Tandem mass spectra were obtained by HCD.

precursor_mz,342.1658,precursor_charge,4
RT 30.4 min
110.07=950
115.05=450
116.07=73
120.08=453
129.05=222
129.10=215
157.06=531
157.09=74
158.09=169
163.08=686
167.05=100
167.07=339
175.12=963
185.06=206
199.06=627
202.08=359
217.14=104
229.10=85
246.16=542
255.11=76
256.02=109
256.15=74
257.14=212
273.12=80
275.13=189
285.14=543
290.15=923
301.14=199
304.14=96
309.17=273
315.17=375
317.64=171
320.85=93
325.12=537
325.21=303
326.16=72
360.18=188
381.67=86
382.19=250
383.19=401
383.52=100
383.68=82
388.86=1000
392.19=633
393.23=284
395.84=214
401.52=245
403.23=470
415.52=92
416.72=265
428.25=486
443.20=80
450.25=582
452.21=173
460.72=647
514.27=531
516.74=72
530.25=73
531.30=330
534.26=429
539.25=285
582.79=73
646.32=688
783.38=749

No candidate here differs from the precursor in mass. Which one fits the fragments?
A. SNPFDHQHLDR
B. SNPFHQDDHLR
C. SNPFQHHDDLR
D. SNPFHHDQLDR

SNPFHHDQLDR, option D.

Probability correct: 0.99
Fragment assignments: {"110.07": "imm(H)", "120.08": "imm(F)", "158.09": "y1-NH3", "175.12": "y1", "185.06": "b2-NH3", "202.08": "b2", "257.14": "y4-H2O²⁺", "273.12": "y2-NH3", "275.13": "int HH", "285.14": "int FH", "290.15": "y2", "382.19": "int PFH", "383.19": "y6-H2O²⁺", "383.68": "y6-NH3²⁺", "388.86": "y9³⁺", "392.19": "y6²⁺", "403.23": "y3", "452.21": "y7-NH3²⁺", "460.72": "y7²⁺", "514.27": "y4-NH3", "530.25": "b9-NH3²⁺", "531.30": "y4", "534.26": "y8²⁺", "582.79": "y9²⁺", "646.32": "y5", "783.38": "y6"}